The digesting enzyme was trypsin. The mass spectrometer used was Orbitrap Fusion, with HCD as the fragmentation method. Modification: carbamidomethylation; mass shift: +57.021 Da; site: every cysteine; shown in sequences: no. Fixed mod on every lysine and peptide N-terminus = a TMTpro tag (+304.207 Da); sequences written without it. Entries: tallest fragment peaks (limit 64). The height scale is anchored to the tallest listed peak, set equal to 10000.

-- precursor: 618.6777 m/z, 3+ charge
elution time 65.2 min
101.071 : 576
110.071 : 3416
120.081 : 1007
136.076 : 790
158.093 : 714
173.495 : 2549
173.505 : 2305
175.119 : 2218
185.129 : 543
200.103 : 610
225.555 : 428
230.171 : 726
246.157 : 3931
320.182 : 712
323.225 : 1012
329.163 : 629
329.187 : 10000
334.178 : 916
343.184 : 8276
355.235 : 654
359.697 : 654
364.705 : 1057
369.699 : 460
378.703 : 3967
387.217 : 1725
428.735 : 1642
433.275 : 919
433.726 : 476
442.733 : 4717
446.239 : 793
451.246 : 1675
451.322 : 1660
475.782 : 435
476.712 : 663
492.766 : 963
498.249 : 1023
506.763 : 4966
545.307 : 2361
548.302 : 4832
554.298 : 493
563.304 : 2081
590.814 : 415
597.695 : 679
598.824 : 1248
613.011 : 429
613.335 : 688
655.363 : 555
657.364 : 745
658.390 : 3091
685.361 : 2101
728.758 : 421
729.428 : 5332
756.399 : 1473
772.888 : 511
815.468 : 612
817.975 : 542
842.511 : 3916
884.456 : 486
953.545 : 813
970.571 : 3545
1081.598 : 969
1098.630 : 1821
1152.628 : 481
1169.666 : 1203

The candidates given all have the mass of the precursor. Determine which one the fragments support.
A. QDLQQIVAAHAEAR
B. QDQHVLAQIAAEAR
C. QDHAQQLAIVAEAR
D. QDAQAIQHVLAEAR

C, sequence QDHAQQLAIVAEAR.

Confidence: 99%
Ion assignments: {"Q immonium": 101.071, "H immonium": 110.071, "y1-NH3+": 158.093, "y1+": 175.119, "internal LA": 185.129, "internal AQ": 200.103, "y2+": 246.157, "b3-H2O++": 334.178, "b3++": 343.184, "internal AIVA": 355.235, "b4-H2O++": 369.699, "b4++": 378.703, "b1+": 433.275, "b5-H2O++": 433.726, "b5++": 442.733, "y4+": 446.239, "b6-NH3++": 498.249, "b6++": 506.763, "y5+": 545.307, "b2+": 548.302, "b7-H2O++": 554.298, "b7++": 563.304, "b8++": 598.824, "b9++": 655.363, "a3+": 657.364, "y6+": 658.390, "b3+": 685.361, "y7+": 729.428, "b4+": 756.399, "y8+": 842.511, "b5+": 884.456, "y9-NH3+": 953.545, "y9+": 970.571, "y10-NH3+": 1081.598, "y10+": 1098.630, "y11+": 1169.666}